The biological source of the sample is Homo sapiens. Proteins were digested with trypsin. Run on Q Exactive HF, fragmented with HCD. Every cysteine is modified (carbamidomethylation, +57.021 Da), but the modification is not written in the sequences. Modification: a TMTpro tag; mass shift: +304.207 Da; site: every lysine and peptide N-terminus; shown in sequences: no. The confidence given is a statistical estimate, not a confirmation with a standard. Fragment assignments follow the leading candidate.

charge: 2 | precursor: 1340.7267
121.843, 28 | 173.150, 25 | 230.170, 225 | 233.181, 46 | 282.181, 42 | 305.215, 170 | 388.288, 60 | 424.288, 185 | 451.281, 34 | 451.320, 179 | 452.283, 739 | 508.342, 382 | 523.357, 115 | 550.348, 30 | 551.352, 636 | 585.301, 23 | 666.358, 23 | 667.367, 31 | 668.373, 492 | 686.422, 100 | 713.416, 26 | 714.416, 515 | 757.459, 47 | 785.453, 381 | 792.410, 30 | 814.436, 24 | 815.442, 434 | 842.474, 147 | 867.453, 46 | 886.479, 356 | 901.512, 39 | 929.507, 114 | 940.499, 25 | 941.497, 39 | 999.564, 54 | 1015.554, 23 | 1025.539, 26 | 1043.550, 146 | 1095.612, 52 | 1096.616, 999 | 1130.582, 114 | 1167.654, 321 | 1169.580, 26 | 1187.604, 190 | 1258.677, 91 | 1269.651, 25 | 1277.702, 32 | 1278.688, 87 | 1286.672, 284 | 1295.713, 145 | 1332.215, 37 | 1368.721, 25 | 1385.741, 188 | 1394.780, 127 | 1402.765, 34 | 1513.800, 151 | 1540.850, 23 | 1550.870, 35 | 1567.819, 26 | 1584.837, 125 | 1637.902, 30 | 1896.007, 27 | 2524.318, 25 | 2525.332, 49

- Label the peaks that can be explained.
  y1 +K at 451.320 | y2 +G at 508.342 | y3 +C at 668.373 | y4 +F at 815.442 | y5 +A at 886.479 | y6 +L at 999.564 | y7 +P at 1096.616 | y8 +A at 1167.654 | y9 +Q at 1295.713 | y10 +V at 1394.780 | y12 +GV at 1550.870 | y13 +S at 1637.902 | y16 +GSN at 1896.007 | b1 +F at 452.283 | b2 +V at 551.352 | b3 +Y at 714.416 | b4 +A at 785.453 | b5 +G at 842.474 | b6 +S at 929.507 | b7 +N at 1043.550 | b8 +S at 1130.582 | b9 +G at 1187.604 | b10 +V at 1286.672 | b11 +V at 1385.741 | b12 +Q at 1513.800 | b13 +A at 1584.837 | y9-NH3 at 1278.688 | b7-H2O at 1025.539 | b10-NH3 at 1269.651 | b11-NH3 at 1368.721 | b13-NH3 at 1567.819 | a1 at 424.288 | a2 at 523.357 | a3 at 686.422 | a4 at 757.459 | a6 at 901.512 | a7 at 1015.554 | a10 at 1258.677 | parent-NH3 2+ at 1332.215 | internal APL at 282.181 | cleaved tag at 305.215

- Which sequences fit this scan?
  - FVYAGSNSGVVQAPLAFCGK - 0.99